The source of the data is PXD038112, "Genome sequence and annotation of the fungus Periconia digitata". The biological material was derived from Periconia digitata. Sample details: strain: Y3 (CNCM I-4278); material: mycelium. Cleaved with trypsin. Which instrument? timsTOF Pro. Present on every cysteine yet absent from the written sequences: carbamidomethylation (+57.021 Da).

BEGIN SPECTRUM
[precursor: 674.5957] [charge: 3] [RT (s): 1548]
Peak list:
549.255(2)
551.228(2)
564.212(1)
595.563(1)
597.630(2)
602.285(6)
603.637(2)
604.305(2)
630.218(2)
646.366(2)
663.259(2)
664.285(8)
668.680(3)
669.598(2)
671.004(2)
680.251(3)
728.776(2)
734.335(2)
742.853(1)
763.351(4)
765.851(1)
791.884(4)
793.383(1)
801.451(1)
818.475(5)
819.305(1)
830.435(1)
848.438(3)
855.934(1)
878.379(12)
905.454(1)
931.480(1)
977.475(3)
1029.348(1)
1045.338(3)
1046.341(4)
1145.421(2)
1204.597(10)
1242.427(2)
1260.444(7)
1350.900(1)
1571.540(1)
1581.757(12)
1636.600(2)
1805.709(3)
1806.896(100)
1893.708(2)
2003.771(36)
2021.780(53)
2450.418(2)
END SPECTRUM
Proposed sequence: ESGLANEAGYVDVDDGTTR plus an iron(III) ion in place of three protons (+52.911 Da), site not determined
Estimated confidence: 0.40
Could also be: another sequence or form [0.60]
Measured neutral mass: 2020.765 Da
Fragment matches: 549.255 is y5, 664.285 is y6, 763.351 is y7, 878.379 is y8, 1045.338 is b10, 1571.540 is b15-NH3, 1805.709 is y17, 2021.780 is p